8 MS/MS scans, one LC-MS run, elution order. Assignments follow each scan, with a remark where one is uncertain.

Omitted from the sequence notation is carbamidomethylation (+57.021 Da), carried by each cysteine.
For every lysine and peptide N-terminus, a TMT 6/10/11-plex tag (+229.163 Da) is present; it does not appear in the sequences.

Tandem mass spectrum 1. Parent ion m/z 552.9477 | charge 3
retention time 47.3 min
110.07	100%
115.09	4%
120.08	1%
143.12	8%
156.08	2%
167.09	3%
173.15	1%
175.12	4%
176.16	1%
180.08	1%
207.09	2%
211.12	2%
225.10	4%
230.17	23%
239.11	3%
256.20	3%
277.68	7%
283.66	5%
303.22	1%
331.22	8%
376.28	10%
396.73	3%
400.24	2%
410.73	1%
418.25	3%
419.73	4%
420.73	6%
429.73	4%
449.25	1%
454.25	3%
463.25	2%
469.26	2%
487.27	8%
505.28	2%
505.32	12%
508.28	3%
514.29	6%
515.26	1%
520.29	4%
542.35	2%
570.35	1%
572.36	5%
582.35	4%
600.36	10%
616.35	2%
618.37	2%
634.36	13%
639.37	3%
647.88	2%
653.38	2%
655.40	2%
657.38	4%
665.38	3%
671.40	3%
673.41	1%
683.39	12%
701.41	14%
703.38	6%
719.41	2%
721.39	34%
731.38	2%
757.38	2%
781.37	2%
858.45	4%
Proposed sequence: TSSLT(ph)HSEEK
Conf.: fair, 80%
Also possible: TSS(ph)LTHSEEK (speculative, 15%)
Observed mass: 1655.821 Da
Assignments (first sequence):
110.07,Imm-H
207.09,int HS-H2O
225.10,int HS
230.17,whole tag
303.22,a(1)
331.22,b(1)
376.28,y(1)
400.24,b(2)-H2O
418.25,b(2)
419.73,b(6)-H3PO4 2+
420.73,y(5)-H2O 2+
429.73,y(5) 2+
463.25,b(7)-H3PO4 2+
487.27,b(3)-H2O
505.28,b(3)
505.32,y(2)
520.29,p-H3PO4 3+
600.36,b(4)-H2O
616.35,y(3)-H2O
618.37,b(4)
634.36,y(3)
701.41,b(5)-H3PO4
703.38,y(4)-H2O
721.39,y(4)
781.37,b(5)-H2O
858.45,y(5)

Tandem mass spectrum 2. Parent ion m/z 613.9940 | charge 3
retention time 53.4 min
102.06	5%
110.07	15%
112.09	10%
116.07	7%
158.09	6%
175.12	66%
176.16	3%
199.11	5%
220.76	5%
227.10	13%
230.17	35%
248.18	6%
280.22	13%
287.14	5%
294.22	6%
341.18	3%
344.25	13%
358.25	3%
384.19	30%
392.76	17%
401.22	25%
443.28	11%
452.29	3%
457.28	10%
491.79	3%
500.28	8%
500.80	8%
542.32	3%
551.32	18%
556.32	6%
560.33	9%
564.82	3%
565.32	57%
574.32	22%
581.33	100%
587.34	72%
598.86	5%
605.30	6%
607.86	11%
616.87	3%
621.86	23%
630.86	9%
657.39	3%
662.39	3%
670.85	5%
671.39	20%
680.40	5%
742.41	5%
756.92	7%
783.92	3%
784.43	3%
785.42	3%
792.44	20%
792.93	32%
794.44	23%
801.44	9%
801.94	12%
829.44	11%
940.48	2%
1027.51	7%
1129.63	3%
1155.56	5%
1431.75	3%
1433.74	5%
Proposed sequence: KQS(ph)ESEIVPER
Conf.: firm, 99%
Elemental formula: C70[13C]8H133N18[15N]2O28P
Explained intensity: 57%
Backbone bonds with an ion: 7 of 10
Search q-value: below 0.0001
Observed mass: 1838.960 Da
Assignments:
102.06,Imm-E
112.09,Imm-R-NH3
158.09,y(1)-NH3
175.12,y(1)
199.11,int PE-CO
227.10,int PE
230.17,whole tag
287.14,y(2)-NH3
294.22,b(1) 2+
358.25,b(2) 2+
384.19,y(3)-NH3
392.76,b(3)-H3PO4 2+
401.22,y(3)
457.28,b(4)-H3PO4 2+
500.28,y(4)
500.80,b(5)-H3PO4 2+
565.32,b(6)-H3PO4 2+
581.33,p-H3PO4 3+
605.30,b(6)-H2O 2+
621.86,b(7)-H3PO4 2+
670.85,b(7) 2+
671.39,b(8)-H3PO4 2+
742.41,y(6)
829.44,y(7)
940.48,y(8)-H2O
1027.51,y(9)-H3PO4
1129.63,b(6)-H3PO4
1155.56,y(10)-H3PO4

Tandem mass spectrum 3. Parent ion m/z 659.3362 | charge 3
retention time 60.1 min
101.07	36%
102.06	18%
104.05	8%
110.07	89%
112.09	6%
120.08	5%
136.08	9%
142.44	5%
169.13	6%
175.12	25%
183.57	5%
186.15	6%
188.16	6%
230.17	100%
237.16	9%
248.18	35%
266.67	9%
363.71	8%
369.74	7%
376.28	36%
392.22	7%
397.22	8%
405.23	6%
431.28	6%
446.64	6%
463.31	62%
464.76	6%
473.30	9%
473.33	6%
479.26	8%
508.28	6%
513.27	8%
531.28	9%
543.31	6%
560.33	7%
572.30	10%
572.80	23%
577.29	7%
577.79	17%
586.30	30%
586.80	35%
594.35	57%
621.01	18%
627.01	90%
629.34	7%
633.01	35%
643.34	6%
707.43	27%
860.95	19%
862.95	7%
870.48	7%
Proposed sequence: SRSPS(ph)TESQLMSK
Conf.: fair, 80%
Also possible: SRSPSTES(ph)QLMSK (speculative, 5%); SRSPST(ph)ESQLMSK (speculative, 5%)
Observed mass: 1974.987 Da
Assignments (first sequence):
101.07,Imm-Q
102.06,Imm-E
104.05,Imm-M
112.09,Imm-R-NH3
230.17,whole tag
237.16,b(2) 2+
363.71,b(5)-H3PO4 2+
376.28,y(1)
463.31,y(2)
473.30,b(2)
543.31,b(3)-NH3
560.33,b(3)
586.30,b(9)-H3PO4 2+
586.80,b(9)-H3PO4 2+ isotope
594.35,y(3)
707.43,y(4)

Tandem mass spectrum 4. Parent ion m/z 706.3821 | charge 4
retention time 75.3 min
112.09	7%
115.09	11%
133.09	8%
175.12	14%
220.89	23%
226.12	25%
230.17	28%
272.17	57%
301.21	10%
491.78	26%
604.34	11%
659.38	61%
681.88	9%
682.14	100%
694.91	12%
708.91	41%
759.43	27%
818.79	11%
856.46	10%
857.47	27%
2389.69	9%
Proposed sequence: ALKESSEGGVTPQPPPRPPS(ph)PR
Conf.: good, 90%
Elemental formula: C115[13C]8H203N32[15N]2O39P
Explained intensity: 60%
Backbone bonds with an ion: 6 of 21
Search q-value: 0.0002
Observed mass: 2821.499 Da
Assignments:
112.09,Imm-R-NH3
175.12,y(1)
226.12,int PQ
230.17,whole tag
272.17,y(2)
301.21,b(1)
491.78,y(9)-H3PO4 2+
604.34,y(11)-H3PO4 2+
659.38,b(9) 2+
681.88,p-H3PO4 4+
708.91,b(10) 2+
759.43,b(11) 2+

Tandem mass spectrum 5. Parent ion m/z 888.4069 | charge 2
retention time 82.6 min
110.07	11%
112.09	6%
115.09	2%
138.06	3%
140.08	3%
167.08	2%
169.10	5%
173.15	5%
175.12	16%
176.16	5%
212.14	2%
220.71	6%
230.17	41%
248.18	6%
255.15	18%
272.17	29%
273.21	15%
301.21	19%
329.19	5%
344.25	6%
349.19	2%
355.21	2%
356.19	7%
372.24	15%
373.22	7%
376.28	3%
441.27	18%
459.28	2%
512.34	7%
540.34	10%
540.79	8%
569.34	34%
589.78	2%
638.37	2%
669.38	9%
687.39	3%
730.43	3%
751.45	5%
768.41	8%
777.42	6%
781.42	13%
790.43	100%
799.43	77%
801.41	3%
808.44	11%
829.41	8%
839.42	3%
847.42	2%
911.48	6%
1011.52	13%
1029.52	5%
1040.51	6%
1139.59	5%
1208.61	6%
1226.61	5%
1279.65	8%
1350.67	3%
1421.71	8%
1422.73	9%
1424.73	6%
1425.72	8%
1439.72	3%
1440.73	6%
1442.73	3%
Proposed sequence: AAS(ph)VECIS(ph)PVTPR
Conf.: firm, 99%
Elemental formula: C66[13C]4H121N18[15N]O28P2S
Explained intensity: 42%
Backbone bonds with an ion: 6 of 12
Observed mass: 1774.799 Da
Assignments:
112.09,Imm-R-NH3
175.12,y(1)
230.17,whole tag
255.15,y(2)-NH3
272.17,y(2)
273.21,a(1)
301.21,b(1)
344.25,a(2)
355.21,y(3)-H2O
356.19,y(3)-NH3
372.24,b(2)
373.22,y(3)
441.27,b(3)-H3PO4
540.34,b(4)-H3PO4
569.34,y(5)
638.37,y(6)-H3PO4
669.38,b(5)-H3PO4
751.45,y(7)-H3PO4
829.41,b(6)-H3PO4
839.42,p-H3PO4 2+
911.48,y(8)-H3PO4
1040.51,y(9)-H3PO4
1139.59,y(10)-H3PO4

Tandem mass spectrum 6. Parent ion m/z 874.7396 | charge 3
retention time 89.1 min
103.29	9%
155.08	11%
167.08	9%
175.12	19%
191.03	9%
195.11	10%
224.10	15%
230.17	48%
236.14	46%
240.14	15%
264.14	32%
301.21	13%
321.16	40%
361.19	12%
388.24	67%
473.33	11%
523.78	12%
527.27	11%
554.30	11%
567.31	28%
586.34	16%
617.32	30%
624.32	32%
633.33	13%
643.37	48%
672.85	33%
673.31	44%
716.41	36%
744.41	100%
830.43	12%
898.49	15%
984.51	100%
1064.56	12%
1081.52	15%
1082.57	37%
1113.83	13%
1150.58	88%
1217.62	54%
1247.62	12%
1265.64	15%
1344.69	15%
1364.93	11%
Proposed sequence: ASPTGTPGTT(ph)PPPS(ph)PGGGVGGAAWR
Conf.: fair, 75%
Also possible: ASPTGTPGT(ph)TPPPS(ph)PGGGVGGAAWR (speculative, 25%)
Observed mass: 2621.197 Da
Assignments (first sequence):
155.08,int PG
175.12,y(1)
195.11,int PP
230.17,whole tag
301.21,b(1)
388.24,b(2)
527.27,y(12)-H3PO4 2+
586.34,b(4)
617.32,y(6)
624.32,y(14)-H3PO4 2+
643.37,b(5)
672.85,y(15)-H3PO4 2+
673.31,y(14) 2+
716.41,a(6)
744.41,b(6)
830.43,y(9)
898.49,b(8)
984.51,y(11)
1082.57,b(10)-H3PO4
1150.58,y(13)-H3PO4
1344.69,y(15)-H3PO4

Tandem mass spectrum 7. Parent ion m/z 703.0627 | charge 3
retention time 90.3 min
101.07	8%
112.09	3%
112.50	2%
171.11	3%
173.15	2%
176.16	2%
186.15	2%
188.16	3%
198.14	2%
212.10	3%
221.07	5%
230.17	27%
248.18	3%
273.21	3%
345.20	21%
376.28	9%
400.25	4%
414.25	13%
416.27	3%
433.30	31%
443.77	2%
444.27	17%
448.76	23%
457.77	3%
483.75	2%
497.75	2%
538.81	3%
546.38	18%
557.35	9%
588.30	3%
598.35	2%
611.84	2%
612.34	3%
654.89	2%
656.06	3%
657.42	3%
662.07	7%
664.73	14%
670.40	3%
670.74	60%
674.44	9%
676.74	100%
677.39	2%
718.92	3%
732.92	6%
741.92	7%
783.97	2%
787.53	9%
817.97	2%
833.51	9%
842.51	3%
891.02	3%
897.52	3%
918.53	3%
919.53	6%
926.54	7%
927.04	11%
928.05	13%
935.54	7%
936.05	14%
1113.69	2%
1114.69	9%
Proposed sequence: DVINRS(ph)PTQLQLGK
Conf.: firm, 99%
Elemental formula: C83[13C]8H158N23[15N]2O29P
Explained intensity: 38%
Backbone bonds with an ion: 10 of 13
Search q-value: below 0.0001
Observed mass: 2106.166 Da
Assignments:
101.07,Imm-Q
112.09,Imm-R-NH3
230.17,whole tag
345.20,b(1)
376.28,y(1)
414.25,b(5) 2+
416.27,a(2)
433.30,y(2)
444.27,b(2)
448.76,b(6)-H3PO4 2+
497.75,b(6) 2+
546.38,y(3)
557.35,b(3)
611.84,b(9)-H3PO4 2+
657.42,y(4)-NH3
670.40,p-H3PO4 3+
674.44,y(4)
787.53,y(5)
1113.69,y(8)

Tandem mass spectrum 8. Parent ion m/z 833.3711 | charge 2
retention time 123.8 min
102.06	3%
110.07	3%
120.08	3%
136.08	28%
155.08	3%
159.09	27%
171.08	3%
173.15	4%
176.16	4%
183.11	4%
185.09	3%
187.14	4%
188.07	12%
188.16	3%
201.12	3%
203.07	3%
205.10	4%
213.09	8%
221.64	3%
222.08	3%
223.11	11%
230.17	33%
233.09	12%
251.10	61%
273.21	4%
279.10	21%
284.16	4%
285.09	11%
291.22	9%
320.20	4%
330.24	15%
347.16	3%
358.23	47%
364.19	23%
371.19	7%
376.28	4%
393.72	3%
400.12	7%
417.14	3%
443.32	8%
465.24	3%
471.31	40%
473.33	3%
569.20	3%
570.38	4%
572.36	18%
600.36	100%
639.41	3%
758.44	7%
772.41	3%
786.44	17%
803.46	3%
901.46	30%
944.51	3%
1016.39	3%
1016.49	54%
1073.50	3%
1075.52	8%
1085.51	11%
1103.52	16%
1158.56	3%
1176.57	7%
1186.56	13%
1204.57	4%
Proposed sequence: QLEWDDSTLS(ph)Y
Conf.: firm, 99%
Elemental formula: C68[13C]4H106N14[15N]O28P
Explained intensity: 75%
Backbone bonds with an ion: 8 of 10
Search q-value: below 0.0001
Observed mass: 1664.728 Da
Assignments:
102.06,Imm-E
136.08,Imm-Y
159.09,Imm-W
203.07,int DS
230.17,whole tag
251.10,y(2)-H3PO4
330.24,a(1)
358.23,b(1)
364.19,y(3)-H3PO4
417.14,int WDD
443.32,a(2)
465.24,y(4)-H3PO4
471.31,b(2)
572.36,a(3)
600.36,b(3)
758.44,a(4)
786.44,b(4)
901.46,b(5)
1016.49,b(6)
1075.52,a(7)
1085.51,b(7)-H2O
1103.52,b(7)
1176.57,a(8)
1186.56,b(8)-H2O
1204.57,b(8)

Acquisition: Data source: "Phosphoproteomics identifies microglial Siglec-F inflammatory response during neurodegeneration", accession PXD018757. The sample comes from Mus musculus. The sample: method: TMT labelled, phosphopeptide enrichment, LC-MS/MS. Cleavage enzyme: trypsin. Fragmented by HCD.